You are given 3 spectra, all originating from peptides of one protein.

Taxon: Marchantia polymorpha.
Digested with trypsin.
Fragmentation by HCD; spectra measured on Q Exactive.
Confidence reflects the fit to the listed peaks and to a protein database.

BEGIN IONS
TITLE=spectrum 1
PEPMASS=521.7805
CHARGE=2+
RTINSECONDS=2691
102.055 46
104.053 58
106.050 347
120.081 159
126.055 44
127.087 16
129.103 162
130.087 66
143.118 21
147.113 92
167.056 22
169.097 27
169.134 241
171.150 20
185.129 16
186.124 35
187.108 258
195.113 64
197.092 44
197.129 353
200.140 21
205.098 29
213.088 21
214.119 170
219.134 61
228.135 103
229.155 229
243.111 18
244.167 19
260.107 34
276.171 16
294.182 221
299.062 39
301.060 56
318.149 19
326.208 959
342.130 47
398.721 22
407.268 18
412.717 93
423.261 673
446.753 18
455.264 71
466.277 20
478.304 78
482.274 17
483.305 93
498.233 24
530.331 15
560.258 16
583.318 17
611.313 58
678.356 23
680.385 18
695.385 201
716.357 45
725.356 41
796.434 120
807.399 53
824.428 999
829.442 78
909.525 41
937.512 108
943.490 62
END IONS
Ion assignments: 106.050 (y1) | 219.134 (y2) | 560.258 (y5) | 716.357 (y6) | 829.442 (y7) | 943.490 (y8) | 214.119 (b2) | 483.305 (b4) | 695.385 (b6) | 824.428 (b7) | 412.717 (b7(2+)) | 937.512 (b8) | 197.092 (b2-17) | 466.277 (b4-17) | 678.356 (b6-17) | 807.399 (b7-17) | 186.124 (a2) | 796.434 (a7) | 342.130 (internal PDE) | 482.274 (internal IRPD) | 498.233 (internal RPDE) | 102.055 (imm E)
Suggested sequence: VNIRPDEIS
Assignment confidence: very strong

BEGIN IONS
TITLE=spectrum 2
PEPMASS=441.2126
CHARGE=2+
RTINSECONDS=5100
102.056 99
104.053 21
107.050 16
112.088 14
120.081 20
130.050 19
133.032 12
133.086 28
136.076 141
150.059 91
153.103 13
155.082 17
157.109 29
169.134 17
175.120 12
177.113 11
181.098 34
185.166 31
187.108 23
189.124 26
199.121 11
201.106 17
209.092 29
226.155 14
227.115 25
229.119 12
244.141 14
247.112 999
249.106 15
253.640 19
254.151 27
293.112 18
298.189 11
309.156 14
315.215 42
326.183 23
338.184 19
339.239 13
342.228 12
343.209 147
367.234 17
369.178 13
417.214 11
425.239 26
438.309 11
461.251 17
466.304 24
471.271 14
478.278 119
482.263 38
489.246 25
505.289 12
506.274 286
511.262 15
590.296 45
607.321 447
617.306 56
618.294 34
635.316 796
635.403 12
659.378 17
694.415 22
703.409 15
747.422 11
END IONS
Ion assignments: 150.059 (y1) | 247.112 (y2) | 244.141 (b2) | 343.209 (b3) | 506.274 (b4) | 253.640 (b4(2+)) | 635.316 (b5) | 227.115 (b2-17) | 326.183 (b3-17) | 489.246 (b4-17) | 617.306 (b5-18) | 618.294 (b5-17) | 309.156 (b5-18(2+)) | 315.215 (a3) | 478.278 (a4) | 607.321 (a5) | 187.108 (internal SV) | 293.112 (internal YE) | 102.056 (imm E) | 104.053 (imm M) | 112.088 (imm R-17) | 136.076 (imm Y)
Suggested sequence: RSVYEPM
Assignment confidence: strong

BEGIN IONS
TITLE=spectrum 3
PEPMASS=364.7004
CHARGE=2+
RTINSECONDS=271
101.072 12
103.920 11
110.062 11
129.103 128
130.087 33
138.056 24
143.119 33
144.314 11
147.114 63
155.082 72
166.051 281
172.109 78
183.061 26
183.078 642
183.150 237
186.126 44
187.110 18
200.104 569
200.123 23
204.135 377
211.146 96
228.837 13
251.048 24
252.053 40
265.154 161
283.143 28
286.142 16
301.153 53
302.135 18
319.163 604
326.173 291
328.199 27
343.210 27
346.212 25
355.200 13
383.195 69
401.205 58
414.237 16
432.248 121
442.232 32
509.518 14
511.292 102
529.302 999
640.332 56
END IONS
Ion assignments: 147.114 (y1) | 204.135 (y2) | 319.163 (y3) | 432.248 (y4) | 529.302 (y5) | 265.154 (y5(2+)) | 200.104 (b2) | 129.103 (y1-18) | 130.087 (y1-17) | 186.126 (y2-18) | 187.110 (y2-17) | 301.153 (y3-18) | 302.135 (y3-17) | 414.237 (y4-18) | 511.292 (y5-18) | 640.332 (y6-17) | 183.078 (b2-17) | 172.109 (a2) | 183.150 (internal PI-28) | 211.146 (internal PI) | 286.142 (internal IDG) | 326.173 (internal PID) | 383.195 (internal PIDG) | 101.072 (imm Q)
Suggested sequence: AQPIDGK
Assignment confidence: very strong

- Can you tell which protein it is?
  ATP synthase subunit alpha, chloroplastic (atpA, P06283).

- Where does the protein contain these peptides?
  VNIRPDEIS (2-10), AQPIDGK (113-119), RSVYEPM (141-147).

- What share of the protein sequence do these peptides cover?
  Coverage = 23/507 residues = 5%.